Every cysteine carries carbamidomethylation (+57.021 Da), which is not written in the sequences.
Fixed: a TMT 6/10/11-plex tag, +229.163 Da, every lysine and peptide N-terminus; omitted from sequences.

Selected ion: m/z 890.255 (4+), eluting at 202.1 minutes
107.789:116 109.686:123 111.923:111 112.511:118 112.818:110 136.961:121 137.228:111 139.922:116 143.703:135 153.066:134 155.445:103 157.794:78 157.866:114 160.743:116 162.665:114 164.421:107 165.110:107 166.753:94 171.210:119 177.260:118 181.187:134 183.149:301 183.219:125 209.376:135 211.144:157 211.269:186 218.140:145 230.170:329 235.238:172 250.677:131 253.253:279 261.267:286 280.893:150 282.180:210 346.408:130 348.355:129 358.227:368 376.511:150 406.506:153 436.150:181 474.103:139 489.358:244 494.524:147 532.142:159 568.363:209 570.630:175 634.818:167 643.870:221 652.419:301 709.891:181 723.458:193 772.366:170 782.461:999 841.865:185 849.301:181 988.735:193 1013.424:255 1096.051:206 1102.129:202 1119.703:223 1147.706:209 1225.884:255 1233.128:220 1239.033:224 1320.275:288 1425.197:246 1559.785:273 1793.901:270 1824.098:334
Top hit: GAPLVDPGGKEIEDEFSQLPLAIAYLK (prob. 60%)
Neutral mass: 3556.991 Da
What each peak is: 230.170 (whole tag) | 358.227 (b2) | 489.358 (y2) | 568.363 (b4) | 652.419 (y3) | 723.458 (y4) | 782.461 (b6)

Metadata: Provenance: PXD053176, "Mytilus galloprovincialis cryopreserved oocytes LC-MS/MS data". Sample source (organism): Mytilus galloprovincialis. Experimental condition: material: oocytes; multiplexed conditions: seawater control, DMSO 1.5 M, ethylene glycol 1.5 M, each cryoprotectant with flash freezing or monitored slow freezing; fraction: 5. Cleavage enzyme: trypsin. The data come from LTQ Orbitrap Elite.